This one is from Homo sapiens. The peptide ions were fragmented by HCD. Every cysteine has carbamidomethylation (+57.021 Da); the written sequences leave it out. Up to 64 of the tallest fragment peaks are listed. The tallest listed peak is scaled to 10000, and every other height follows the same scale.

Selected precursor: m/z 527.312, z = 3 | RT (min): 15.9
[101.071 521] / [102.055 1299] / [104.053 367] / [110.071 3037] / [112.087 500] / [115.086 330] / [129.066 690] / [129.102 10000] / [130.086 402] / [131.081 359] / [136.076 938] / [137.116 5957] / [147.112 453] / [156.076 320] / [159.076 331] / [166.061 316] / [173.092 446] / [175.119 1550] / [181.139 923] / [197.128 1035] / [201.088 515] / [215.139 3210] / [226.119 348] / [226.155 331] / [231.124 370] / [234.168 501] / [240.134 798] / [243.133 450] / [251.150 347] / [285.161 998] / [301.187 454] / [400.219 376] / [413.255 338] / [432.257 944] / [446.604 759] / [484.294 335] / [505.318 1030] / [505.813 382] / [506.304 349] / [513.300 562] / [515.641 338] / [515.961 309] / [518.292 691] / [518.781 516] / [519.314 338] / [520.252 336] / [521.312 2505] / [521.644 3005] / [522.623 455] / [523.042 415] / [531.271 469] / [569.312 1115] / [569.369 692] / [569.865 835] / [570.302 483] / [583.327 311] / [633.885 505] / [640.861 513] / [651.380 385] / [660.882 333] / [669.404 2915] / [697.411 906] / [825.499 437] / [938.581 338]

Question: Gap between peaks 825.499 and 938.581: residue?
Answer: The interval measures 113.082 and matches leucine or isoleucine (L/I), residue mass 113.084.

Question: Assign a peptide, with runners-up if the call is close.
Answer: EIAEKALKKHKER
Estimated confidence: 0.99
Other contenders: n/a

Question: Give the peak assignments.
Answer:
mz,ion
215.139,a(2)
110.071,Imm-H
521.644,parent-17(3+)
669.404,y(11)(2+)
521.312,parent-18(3+)
175.119,y(1)
102.055,a(1)
569.312,y(4)
505.318,y(8)(2+)
285.161,y(4)(2+)
432.257,y(3)
697.411,y(5)
446.604,y(11)(3+)
569.369,y(9)(2+)
201.088,int(AE)
633.885,y(10)(2+)
112.087,Imm-R-17
243.133,b(2)
173.092,int(AE-28)
825.499,y(6)
400.219,int(AEKA)
506.304,b(9)(2+)
413.255,y(6)(2+)
938.581,y(7)
660.882,y(11)-17(2+)